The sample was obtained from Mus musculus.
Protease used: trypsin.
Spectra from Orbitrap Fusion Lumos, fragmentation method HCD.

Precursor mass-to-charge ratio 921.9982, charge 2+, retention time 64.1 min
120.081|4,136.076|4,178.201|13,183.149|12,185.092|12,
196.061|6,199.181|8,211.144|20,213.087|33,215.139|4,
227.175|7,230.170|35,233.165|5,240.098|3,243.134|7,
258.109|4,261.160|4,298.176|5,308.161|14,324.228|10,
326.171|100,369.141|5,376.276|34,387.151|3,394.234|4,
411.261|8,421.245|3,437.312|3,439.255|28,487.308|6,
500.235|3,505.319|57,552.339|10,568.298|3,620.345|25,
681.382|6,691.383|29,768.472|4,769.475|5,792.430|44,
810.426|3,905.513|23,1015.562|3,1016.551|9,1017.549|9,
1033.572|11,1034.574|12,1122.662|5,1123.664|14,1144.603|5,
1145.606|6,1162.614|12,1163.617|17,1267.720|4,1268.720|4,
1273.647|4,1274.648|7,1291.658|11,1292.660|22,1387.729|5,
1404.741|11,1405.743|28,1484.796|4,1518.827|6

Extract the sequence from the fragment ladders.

Taking the precursor at m/z 921.9982 with its charge of 2+, we get a neutral mass of 1841.982 Da.

From the C-terminus, the y series, with water plus one proton (19.018) as its origin:
y1 376.276: +357.258 = K(+229.16)
y2 505.319: +129.043 = E
y3 620.345: +115.026 = D
y4 691.383: +71.038 = A
y5 792.430: +101.047 = T
y6 905.513: +113.083 = L/I
y7 1033.572: +128.059 = Q
y8 1162.614: +129.042 = E
y9 1291.658: +129.044 = E
y10 1404.741: +113.083 = L/I
Whole peptide (MH+) minus the last y ion: 438.25 = residues not identified by this step

Beginning at a proton (1.007), read the b ions from the N-terminus:
b2 213.087: +212.080 = perhaps D + P (order unknown)
b3 326.171: +113.084 = L/I
b4 439.255: +113.084 = L/I
b5 552.339: +113.084 = L/I
b6 681.382: +129.043 = E
b7 810.426: +129.044 = E

What the steps support is [212.080 Da]LLLEEQLTADEK(tmt); they leave the rest open. Mass does not tell L from I, so L stands for either.

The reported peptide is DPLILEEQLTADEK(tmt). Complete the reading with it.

DP accounts for the 212.080 gap (calc. 212.080).
Calculated mass 1841.983 Da; observed 1841.982 Da.

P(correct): 0.99
Fragment matches:
183.149	int. PL-CO
185.092	a2+
199.181	int. LI-CO
211.144	int. PL
213.087	b2+
215.139	int. LT
227.175	int. LI
230.170	tag ion
240.098	int. EQ-H2O
243.134	int. LE
258.109	int. EQ
298.176	a3+
308.161	b3-H2O+
324.228	int. PLI
326.171	b3+
369.141	int. EEQ-H2O
376.276	y1+
387.151	int. EEQ
411.261	a4+
421.245	b4-H2O+
437.312	int. PLIL
439.255	b4+
487.308	y2-H2O+
500.235	int. LEEQ
505.319	y2+
552.339	b5+
620.345	y3+
681.382	b6+
691.383	y4+
792.430	y5+
810.426	b7+
905.513	y6+
1015.562	y7-H2O+
1016.551	y7-NH3+
1017.549	y7-NH3+ 13C
1033.572	y7+
1034.574	y7+ 13C
1144.603	y8-H2O+
1145.606	y8-H2O+ 13C
1162.614	y8+
1273.647	y9-H2O+
1291.658	y9+
1404.741	y10+